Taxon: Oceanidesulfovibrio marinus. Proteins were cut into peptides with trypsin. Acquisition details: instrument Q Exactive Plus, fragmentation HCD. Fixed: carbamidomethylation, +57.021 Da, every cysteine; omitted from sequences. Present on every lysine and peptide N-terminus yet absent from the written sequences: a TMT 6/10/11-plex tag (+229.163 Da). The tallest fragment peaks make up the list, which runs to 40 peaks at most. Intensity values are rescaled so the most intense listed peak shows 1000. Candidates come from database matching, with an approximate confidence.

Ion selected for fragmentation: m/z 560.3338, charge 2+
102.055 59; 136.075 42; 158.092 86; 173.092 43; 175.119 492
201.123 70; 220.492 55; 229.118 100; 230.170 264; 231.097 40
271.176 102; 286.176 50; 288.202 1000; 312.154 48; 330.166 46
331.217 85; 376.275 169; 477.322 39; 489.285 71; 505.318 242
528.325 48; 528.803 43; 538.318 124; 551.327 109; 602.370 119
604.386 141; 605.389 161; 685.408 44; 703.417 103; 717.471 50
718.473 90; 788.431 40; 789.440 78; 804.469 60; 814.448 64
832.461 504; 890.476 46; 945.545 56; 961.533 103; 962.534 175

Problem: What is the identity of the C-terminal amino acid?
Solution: Arginine, i.e. R.

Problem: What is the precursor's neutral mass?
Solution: Computed: 1118.653 Da. Method: (m/z − 1.00728) × 2.

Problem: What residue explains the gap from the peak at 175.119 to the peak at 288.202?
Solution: Here the gap is 113.083, a match for leucine or isoleucine (L/I) with its residue mass of 113.084.

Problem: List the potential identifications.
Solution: TTGITEIR - 0.99

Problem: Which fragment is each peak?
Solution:
- E immonium, 102.055
- y1-NH3, 158.092
- y1, 175.119
- tag ion, 230.170
- int TE, 231.097
- y2-NH3, 271.176
- y2, 288.202
- b1, 331.217
- b3, 489.285
- precursor-H2O(2+), 551.327
- b4, 602.370
- b5-H2O, 685.408
- b5, 703.417
- y7, 789.440
- a6, 804.469
- b6-H2O, 814.448
- b6, 832.461
- b7, 945.545

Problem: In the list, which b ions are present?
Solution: b1, b3, b4, b5, b6 and b7.

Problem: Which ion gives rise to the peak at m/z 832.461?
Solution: Identity of m/z 832.461: b6 - the first 6 residues (TTGITE), charge 1+.

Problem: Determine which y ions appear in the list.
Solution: y1, y2 and y7.

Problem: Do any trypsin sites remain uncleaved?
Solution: Missed cleavages: none.